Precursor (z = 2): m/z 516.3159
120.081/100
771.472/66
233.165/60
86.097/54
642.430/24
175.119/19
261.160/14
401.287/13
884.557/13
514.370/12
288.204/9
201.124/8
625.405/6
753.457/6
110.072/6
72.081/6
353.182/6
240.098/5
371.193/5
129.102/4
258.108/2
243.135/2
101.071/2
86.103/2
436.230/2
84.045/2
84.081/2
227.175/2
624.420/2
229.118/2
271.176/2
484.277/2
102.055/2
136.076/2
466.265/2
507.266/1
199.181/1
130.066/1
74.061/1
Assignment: FLEQLLIR 99%
Bond coverage: 7 of 7 | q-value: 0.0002
Identified fragments:
- y1+, 175.12
- y2+, 288.20
- y3+, 401.29
- y4+, 514.37
- y5+, 642.43
- y6+, 771.47
- y7+, 884.56
- b2+, 261.16
- y2-NH3+, 271.18
- y5-NH3+, 625.41
- y6-H2O+, 753.46
- a2+, 233.17
- internal LL-CO, 199.18
- internal LL, 227.18
- internal EQ-H2O, 240.10
- internal LE, 243.14
- internal EQ, 258.11
- internal LEQ-H2O, 353.18
- internal LEQ, 371.19
- internal LEQL, 484.28
- Imm-E-H2O, 84.05
- Imm-L/I, 86.10
- Imm-Q, 101.07
- Imm-E, 102.06
- Imm-F, 120.08

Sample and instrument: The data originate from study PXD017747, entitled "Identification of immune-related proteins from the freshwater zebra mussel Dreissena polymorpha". Sample: Dreissena polymorpha. Digestion protease: trypsin. Recorded on Q Exactive HF.